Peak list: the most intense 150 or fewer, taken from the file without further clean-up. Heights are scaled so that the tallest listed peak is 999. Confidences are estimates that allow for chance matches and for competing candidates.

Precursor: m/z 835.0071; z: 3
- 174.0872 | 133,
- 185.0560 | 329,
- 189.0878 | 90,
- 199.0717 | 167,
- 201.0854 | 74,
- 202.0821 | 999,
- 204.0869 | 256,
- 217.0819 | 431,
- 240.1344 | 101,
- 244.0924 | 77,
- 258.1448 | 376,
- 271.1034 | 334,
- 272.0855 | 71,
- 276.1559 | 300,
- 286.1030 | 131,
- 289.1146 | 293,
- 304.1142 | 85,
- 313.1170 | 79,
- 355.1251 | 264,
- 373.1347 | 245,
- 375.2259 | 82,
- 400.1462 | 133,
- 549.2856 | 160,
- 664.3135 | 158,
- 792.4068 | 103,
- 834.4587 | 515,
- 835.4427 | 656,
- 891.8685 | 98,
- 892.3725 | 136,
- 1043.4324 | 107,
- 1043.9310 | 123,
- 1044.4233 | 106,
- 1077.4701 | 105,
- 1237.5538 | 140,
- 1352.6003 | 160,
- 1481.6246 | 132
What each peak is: 276.1559 y2 +EK, 375.2259 y3 +V, 549.2856 y5 +SS, 664.3135 y6 +D, 792.4068 y7 +K, 1237.5538 y11, 1481.6246 y13 +ED, 891.8685 y16²⁺ +TAE, 1043.4324 y19²⁺ +SSE, 202.0821 b2 +SN, 289.1146 b3 +S, 258.1448 y2-H2O, 185.0560 b2-NH3, 271.1034 b3-H2O, 272.0855 b3-NH3, 400.1462 b4-H2O, 174.0872 a2, 189.0878 internal SE-CO, 199.0717 internal SE-H2O, 201.0854 internal AE, 217.0819 internal SE, 286.1030 internal SES-H2O, 304.1142 internal SES, 892.3725 y16²⁺ M+1, 1043.9310 y19²⁺ M+1
Peptide candidates:
1) SNSESSETAEEDTNDDKDSSVEK (very strong)
Mods: none; Monoisotopic mass: 2502.0001 Da; Mass error: -0.3 ppm; Intensity explained: 67%; Bonds covered: 11 of 22; From protein: Protein starmaker (stm, A2VD23); Taxon: Danio rerio; Observed mass: 2501.999 Da

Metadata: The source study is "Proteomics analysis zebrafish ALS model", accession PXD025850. The biological material was derived from Danio rerio. Larvae lysed, TCA/acetone precipitation, urea, DTT reduction, iodoacetamide alkylation, trypsin digestion, C18 ZipTip cleanup; Easy-nLC II nanoLC on C18 column coupled to Q Exactive, data-dependent top17, 140 min gradient. Conditions of this sample: material: whole larvae; time: 6 days post fertilization. Protease used: trypsin. These spectra were measured on Q Exactive.